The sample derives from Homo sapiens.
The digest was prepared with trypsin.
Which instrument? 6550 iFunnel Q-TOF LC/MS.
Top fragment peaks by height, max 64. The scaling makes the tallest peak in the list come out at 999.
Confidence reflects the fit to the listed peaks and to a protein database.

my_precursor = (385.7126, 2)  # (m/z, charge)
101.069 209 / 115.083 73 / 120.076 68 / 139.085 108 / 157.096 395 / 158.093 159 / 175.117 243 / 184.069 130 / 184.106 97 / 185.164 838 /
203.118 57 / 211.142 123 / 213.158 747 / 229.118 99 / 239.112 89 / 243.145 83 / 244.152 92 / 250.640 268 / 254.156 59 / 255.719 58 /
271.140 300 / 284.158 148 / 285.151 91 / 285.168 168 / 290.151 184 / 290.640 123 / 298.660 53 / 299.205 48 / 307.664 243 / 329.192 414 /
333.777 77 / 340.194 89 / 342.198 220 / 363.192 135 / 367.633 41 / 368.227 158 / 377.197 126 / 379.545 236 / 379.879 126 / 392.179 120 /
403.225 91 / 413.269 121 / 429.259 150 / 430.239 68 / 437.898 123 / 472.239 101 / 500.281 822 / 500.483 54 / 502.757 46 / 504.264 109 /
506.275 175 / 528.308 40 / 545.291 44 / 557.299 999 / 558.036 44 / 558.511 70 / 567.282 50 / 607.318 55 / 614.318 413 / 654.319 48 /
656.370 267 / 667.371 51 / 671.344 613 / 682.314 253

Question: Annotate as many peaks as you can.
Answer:
175.117	y1
290.151	y2
403.225	y3
500.281	y4
250.640	y4²⁺
614.318	y5
307.664	y5²⁺
671.344	y6
157.096	b2
271.140	b3
158.093	y1-NH3
298.660	y5-H2O²⁺
654.319	y6-NH3
139.085	b2-H2O
243.145	a3
377.197	prec-NH3²⁺

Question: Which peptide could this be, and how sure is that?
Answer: VGNPLDR [firm]
Probable co-eluting peptide: IVEVGPR (2+, m/z 385.23): b2 213.158, y3 329.192, b3 342.198, y5 557.299, y6 656.370